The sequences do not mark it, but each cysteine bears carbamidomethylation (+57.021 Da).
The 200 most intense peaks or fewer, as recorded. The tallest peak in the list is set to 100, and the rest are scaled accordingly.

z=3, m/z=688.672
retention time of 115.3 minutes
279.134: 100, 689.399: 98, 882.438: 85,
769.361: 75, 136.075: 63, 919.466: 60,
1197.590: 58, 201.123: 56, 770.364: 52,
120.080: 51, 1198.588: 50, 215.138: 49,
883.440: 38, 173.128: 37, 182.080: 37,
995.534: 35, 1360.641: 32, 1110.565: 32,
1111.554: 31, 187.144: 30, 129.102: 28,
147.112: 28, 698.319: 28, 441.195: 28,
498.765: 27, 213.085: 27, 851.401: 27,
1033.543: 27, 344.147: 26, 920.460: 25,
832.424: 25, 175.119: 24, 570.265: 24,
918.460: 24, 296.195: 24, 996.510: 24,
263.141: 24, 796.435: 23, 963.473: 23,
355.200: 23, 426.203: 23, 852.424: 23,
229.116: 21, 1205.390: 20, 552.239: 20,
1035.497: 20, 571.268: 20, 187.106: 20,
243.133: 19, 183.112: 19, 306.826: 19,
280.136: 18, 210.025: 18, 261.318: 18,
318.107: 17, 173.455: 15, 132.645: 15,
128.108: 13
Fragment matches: y(1) +R at 175.119 | y(4) +HEE at 570.265 | y(5) +Q at 698.319 | y(6) +A at 769.361 | y(7) +I at 882.438 | y(8) +L at 995.534 | y(9) +N(deam) at 1110.565 | y(10) +S at 1197.590 | y(11) +Y at 1360.641 | b(2) +VT at 201.123 | b(2)-H2O at 183.112 | b(3)-H2O at 296.195 | a(2) at 173.128 | Imm-F at 120.080 | Imm-Y at 136.075 | y(6) isotope at 770.364 | y(7) isotope at 883.440 | y(10) isotope at 1198.588
Proposed peptides:
  VTLENFYSN(deam)LIAQHEER	0.95
Elemental formula: C91H138N24O31
Theoretical neutral mass: 2062.9960 Da
Explained intensity: 41%
Cleavages seen: 10 of 16
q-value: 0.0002
Taxon: Homo sapiens
Neutral mass: 2062.994 Da
Residues whose order the peaks leave open: V1-T2, L3-F6, H14-E16

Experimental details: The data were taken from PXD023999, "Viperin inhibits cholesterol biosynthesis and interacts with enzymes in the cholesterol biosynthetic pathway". Sample origin: Homo sapiens. The sample: strain: HEK293T; material: cells; genotype: 3x-FLAG empty vector; treatment: anti-FLAG pull-down; extract: anti-FLAG immunoprecipitation. The digestion used trypsin. Note that the data were acquired on Orbitrap Fusion with HCD fragmentation.